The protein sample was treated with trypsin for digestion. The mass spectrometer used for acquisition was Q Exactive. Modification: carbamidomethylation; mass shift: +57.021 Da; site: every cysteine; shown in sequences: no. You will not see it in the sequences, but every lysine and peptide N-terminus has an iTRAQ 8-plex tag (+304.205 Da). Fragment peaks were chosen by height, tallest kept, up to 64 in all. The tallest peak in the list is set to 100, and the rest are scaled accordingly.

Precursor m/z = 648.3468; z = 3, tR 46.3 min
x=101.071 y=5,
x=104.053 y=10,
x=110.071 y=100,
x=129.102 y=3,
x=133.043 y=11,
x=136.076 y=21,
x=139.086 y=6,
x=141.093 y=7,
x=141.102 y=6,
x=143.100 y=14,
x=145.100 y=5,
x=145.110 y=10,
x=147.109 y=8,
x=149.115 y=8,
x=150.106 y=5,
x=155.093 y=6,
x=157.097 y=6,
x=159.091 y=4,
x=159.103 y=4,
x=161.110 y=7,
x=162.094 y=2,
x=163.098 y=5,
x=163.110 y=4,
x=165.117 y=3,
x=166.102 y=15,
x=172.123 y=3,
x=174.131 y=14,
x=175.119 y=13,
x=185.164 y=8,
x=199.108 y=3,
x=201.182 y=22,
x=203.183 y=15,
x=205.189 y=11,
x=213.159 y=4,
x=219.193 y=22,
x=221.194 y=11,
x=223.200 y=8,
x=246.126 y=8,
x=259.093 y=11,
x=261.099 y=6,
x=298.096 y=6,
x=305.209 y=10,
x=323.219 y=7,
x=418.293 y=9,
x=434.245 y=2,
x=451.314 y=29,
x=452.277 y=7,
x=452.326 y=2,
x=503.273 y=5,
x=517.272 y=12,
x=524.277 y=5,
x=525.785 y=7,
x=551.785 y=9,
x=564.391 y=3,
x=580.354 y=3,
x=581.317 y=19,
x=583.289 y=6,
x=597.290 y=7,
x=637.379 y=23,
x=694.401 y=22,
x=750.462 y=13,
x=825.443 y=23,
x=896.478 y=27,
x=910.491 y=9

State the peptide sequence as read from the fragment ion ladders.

The neutral mass of the precursor (m/z 648.3468, 3+) is 1942.019 Da.

y-ion series, C-terminus onward, starting at 19.018 (water plus a proton):
y1 451.314: +432.296 = K(+304.21)
y2 580.354: +129.040 = E
y3 637.379: +57.025 = G
y4 750.462: +113.083 = L/I
y5 910.491: +160.029 = C(+57.02)
Last y ion to whole peptide (MH+): 1032.53 = a stretch that the mass alone does not identify

b series | from N-terminus | start H+ (1.007):
b1 452.277: +451.270 = F with the terminal +304.21
b2 581.317: +129.040 = E
b3 694.401: +113.084 = L/I
b4 825.443: +131.042 = M
b5 896.478: +71.035 = A

Given the precursor mass, the b ion at 896.478 and the y ion at 910.491 break bonds that are 137.06 apart: H

FELMAHCIGEK is the matched peptide, and its calculated mass is 1942.027 Da. Telling L from I takes more than these masses.

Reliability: 99%
Peak assignments:
- 104.053: immonium M
- 110.071: immonium H
- 133.043: immonium C(cam)
- 298.096: internal HC
- 305.209: whole tag
- 451.314: y1
- 452.277: b1
- 517.272: b6²⁺
- 524.277: y6²⁺
- 580.354: y2
- 581.317: b2
- 597.290: b7²⁺
- 637.379: y3
- 694.401: b3
- 750.462: y4
- 825.443: b4
- 896.478: b5
- 910.491: y5